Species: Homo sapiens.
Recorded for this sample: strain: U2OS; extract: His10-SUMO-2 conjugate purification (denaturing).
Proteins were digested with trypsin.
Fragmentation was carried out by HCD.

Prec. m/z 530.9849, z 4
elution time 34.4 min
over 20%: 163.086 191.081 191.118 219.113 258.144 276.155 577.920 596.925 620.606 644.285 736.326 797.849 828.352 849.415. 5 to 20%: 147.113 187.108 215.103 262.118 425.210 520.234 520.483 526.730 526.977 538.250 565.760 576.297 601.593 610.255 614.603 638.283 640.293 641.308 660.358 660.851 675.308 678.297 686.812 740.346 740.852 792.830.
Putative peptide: (+43.01)-FAAGHDAEGSHSHVHFDEK [firm, 99%]
Modified residues: carbamylation on the N-terminus
Molecular formula: C91H125N29O31
Error: +0.4 ppm
Matched intensity: 56%
Backbone bonds with an ion: 10 of 18
Protein's organism: Homo sapiens
Measured neutral mass: 2119.910 Da
Order taken from the database: D6-E8, G9-V14, F16-D17
Ions assigned: 644.285 y18+++ | 163.086 a1 | 620.606 y17+++ | 276.155 y2 | 191.081 b1 | 258.144 y2-H2O | 577.920 y15+++ | 596.925 y16+++ | 797.849 y14++ | 262.118 b2 | 147.113 y1 | 526.977 precursor-NH3++++ isotope | 538.250 y4 | 675.308 y5 | 640.293 y11++ | 526.730 precursor-NH3++++